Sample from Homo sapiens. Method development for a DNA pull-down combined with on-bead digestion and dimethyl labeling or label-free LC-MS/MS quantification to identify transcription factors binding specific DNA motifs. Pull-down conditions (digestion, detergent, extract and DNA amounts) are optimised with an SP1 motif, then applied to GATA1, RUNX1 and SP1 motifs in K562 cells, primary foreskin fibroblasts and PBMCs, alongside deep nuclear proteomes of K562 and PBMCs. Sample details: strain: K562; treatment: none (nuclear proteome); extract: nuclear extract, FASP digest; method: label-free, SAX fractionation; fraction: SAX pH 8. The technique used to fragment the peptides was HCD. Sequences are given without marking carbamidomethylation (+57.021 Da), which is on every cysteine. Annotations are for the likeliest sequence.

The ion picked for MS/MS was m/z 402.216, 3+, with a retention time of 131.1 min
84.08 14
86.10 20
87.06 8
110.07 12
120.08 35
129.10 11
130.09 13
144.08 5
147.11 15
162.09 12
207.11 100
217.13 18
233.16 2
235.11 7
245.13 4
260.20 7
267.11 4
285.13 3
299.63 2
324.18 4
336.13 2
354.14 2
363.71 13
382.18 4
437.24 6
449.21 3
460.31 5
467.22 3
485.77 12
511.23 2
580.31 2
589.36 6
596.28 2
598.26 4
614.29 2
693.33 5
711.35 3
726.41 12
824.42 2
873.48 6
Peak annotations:
y1 +K: 147.11
y2 +L: 260.20
y4 +SI: 460.31
y5 +E: 589.36
y6 +H: 726.41
y6++: 363.71
y7 +F: 873.48
y7++: 437.24
y8++ +P: 485.77
y8+++: 324.18
b2 +SF: 235.11
y1-H2O: 129.10
y1-NH3: 130.09
a2: 207.11
int FP-CO: 217.13
int FP: 245.13
int HE: 267.11
int FH: 285.13
int HES-H2O: 336.13
int HES: 354.14
int PFH: 382.18
int HESI: 467.22
int PFHE: 511.23
int PFHES: 598.26
int PFHESI: 711.35
imm. K-NH3: 84.08
imm. L/I: 86.10
imm. H: 110.07
imm. F: 120.08
Interpretation: SFPFHESILK
Est. probability: 0.99
Matched intensity: 89%
Protein match: Lamina-associated polypeptide 2, isoform alpha (TMPO, P42166)
Position in protein: 491-500
Species: Homo sapiens
Measured neutral mass: 1203.626 Da
Stretches of unproven order: S1-F2, S7-I8